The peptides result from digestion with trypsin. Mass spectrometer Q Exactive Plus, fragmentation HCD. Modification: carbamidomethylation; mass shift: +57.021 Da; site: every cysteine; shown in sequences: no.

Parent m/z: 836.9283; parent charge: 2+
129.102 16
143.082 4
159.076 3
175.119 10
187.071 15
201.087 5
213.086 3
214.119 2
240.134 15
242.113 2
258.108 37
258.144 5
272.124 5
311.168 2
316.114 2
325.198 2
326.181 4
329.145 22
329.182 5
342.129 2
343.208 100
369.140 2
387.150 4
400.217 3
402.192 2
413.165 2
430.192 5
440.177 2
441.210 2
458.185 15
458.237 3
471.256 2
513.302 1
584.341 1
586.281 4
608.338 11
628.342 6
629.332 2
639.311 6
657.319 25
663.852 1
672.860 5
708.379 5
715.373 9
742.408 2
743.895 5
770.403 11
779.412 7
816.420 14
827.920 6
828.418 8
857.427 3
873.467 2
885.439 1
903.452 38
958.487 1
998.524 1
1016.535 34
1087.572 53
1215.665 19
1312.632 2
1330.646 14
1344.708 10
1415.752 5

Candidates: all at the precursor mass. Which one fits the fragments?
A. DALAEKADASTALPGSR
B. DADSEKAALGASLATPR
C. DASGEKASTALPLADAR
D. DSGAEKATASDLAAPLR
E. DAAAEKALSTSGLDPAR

Final answer: E, DAAAEKALSTSGLDPAR.

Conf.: 99%
Peak assignments: 143.08 (int(AA)) | 159.08 (a2) | 175.12 (y1) | 187.07 (b2) | 201.09 (int(AE)) | 213.09 (int(DP)) | 214.12 (int(AAA)) | 240.13 (int(EK-H2O)) | 258.11 (b3) | 258.14 (int(EK)) | 272.12 (int(AAE)) | 311.17 (int(AEK-H2O)) | 325.20 (y3-H2O) | 326.18 (y3-NH3) | 329.15 (b4) | 329.18 (int(AEK)) | 343.21 (y3) | 400.22 (int(AAEK)) | 430.19 (a5) | 440.18 (b5-H2O) | 441.21 (y4-NH3) | 458.19 (b5) | 458.24 (y4) | 586.28 (b6) | 608.34 (y12(2+)) | 628.34 (y6) | 639.31 (b7-H2O) | 657.32 (b7) | 663.85 (y13-H2O(2+)) | 672.86 (y13(2+)) | 708.38 (y14(2+)) | 715.37 (y7) | 742.41 (a8) | 743.90 (y15(2+)) | 770.40 (b8) | 779.41 (y16(2+)) | 816.42 (y8) | 827.92 (precursor-H2O(2+)) | 828.42 (precursor-NH3(2+)) | 857.43 (b9) | 885.44 (y9-H2O) | 903.45 (y9) | 958.49 (b10) | 998.52 (y10-H2O) | 1016.54 (y10) | 1087.57 (y11) | 1215.67 (y12) | 1312.63 (b14-H2O) | 1330.65 (b14) | 1344.71 (y13) | 1415.75 (y14)